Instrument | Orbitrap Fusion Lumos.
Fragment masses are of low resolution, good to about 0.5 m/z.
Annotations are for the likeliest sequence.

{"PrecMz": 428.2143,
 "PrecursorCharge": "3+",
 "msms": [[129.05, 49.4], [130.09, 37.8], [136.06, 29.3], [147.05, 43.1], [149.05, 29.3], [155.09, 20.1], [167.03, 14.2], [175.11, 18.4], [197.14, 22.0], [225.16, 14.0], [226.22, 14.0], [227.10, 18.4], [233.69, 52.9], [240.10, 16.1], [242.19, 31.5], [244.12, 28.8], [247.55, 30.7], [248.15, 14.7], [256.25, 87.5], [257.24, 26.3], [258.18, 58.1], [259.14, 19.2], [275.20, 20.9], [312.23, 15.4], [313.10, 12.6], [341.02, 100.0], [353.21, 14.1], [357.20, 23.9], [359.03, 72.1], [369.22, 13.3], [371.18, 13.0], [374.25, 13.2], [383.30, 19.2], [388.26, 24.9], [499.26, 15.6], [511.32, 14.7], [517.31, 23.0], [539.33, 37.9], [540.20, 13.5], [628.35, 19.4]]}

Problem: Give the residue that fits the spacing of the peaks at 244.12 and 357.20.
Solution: Peak-to-peak difference 113.08; matches leucine or isoleucine (L/I), residue mass 113.08.

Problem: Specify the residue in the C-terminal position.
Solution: K, that is, lysine.

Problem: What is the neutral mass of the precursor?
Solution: Applying (m/z − 1.00728) × 3 yields 1281.621 Da.

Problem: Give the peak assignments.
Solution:
- 129.05: y_1-H2O
- 147.05: y_1
- 227.10: b_2-NH3
- 244.12: b_2
- 258.18: y_2-NH3
- 275.20: y_2
- 357.20: b_3
- 388.26: y_3
- 499.26: y_4-H2O
- 517.31: y_4
- 539.33: b_5-H3PO4
- 540.20: b_5-H3PO4 13C
- 628.35: y_5-H2O

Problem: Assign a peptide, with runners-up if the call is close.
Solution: KDLS(ph)LEEIQK (99%)

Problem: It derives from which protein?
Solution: Stathmin (Stmn1, P54227), residues 43 to 52 (shared; other genes: 1).

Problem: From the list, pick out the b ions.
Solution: b2 and b3.

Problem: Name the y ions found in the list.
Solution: y1, y2, y3 and y4.

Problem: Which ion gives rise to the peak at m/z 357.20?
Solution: The annotation at m/z 357.20 is b_3, which stands for the first 3 residues (KDL), charge 1+.